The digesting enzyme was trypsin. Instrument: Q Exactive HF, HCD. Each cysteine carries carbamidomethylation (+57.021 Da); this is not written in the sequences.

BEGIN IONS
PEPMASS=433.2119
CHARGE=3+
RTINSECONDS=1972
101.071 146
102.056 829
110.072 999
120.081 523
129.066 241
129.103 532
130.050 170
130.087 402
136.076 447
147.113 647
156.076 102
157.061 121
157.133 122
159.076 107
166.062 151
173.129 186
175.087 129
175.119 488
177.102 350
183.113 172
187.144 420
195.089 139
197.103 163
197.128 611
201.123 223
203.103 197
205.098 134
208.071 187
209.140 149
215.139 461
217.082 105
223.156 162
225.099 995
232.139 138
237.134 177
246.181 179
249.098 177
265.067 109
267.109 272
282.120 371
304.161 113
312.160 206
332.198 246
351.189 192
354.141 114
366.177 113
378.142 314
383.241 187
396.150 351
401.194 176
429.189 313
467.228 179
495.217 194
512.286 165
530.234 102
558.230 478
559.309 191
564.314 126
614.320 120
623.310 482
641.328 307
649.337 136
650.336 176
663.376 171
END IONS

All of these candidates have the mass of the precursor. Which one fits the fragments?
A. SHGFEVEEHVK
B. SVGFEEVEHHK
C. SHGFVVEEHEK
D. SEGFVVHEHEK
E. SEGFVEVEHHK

SHGFEVEEHVK, candidate A. b and y ions matched to peaks: 9 for A, 2 for B, 4 for C, 2 for D and 3 for E.

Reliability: 99%
Ions assigned: 110.072 [imm. H]; 225.099 [b2]; 102.056 [imm. E]; 147.113 [y1]; 129.103 [y1-18]; 120.081 [imm. F]; 623.310 [y5-18]; 558.230 [b5]; 130.087 [y1-17]; 282.120 [b3]; 396.150 [internal-EEH]; 378.142 [internal-EEH-18]; 429.189 [b4]; 641.328 [y5]; 312.160 [y5-18^2+]; 495.217 [internal-VEEH]; 383.241 [y3]; 246.181 [y2]; 401.194 [a4]; 512.286 [y4]; 197.103 [a2]; 366.177 [internal-EHV]; 530.234 [a5]